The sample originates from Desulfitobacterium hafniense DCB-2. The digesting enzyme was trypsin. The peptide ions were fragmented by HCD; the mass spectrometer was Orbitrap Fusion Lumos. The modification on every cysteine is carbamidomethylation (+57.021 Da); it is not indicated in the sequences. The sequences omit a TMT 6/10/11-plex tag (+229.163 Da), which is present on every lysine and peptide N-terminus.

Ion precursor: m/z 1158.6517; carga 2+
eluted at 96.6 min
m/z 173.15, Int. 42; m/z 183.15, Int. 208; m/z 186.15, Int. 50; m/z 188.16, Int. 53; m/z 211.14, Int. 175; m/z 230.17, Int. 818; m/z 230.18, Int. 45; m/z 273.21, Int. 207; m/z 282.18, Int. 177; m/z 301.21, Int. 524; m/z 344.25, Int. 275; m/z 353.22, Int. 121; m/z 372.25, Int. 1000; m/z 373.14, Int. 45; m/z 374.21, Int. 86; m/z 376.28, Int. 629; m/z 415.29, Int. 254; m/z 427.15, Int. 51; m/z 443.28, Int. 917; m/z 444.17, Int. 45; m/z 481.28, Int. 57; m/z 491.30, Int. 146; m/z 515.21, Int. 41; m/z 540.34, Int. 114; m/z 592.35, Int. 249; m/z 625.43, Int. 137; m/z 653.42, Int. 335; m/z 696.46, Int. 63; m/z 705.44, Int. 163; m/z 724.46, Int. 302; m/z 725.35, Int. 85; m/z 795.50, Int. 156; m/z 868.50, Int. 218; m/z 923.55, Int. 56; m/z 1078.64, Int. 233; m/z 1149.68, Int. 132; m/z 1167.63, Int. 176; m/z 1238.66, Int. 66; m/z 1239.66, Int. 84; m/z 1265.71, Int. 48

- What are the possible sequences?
  AAAPLAAQEDAPIYLTDK (confident)

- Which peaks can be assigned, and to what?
  y1 +K (376.28) | y2 +D (491.30) | y3 +T (592.35) | y4 +L (705.44) | y5 +Y (868.50) | y7 +PI (1078.64) | y8 +A (1149.68) | b1 +A (301.21) | b2 +A (372.25) | b3 +A (443.28) | b4 +P (540.34) | b5 +L (653.42) | b6 +A (724.46) | b7 +A (795.50) | b8 +Q (923.55) | b10 +ED (1167.63) | b11 +A (1238.66) | a1 (273.21) | a2 (344.25) | a3 (415.29) | a5 (625.43) | a6 (696.46) | internal PL-CO (183.15) | internal PL (211.14) | internal APL (282.18) | internal AAPL (353.22) | internal QED (373.14) | internal PIY (374.21) | internal AQED (444.17) | internal PLAAQ (481.28) | cleaved tag (230.17) | b11 iso1 (1239.66)

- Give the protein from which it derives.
  Putative cell wall binding repeat 2-containing protein (Dhaf_4483, B8FWI6), residues 72 to 89.

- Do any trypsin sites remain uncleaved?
  Zero missed sites.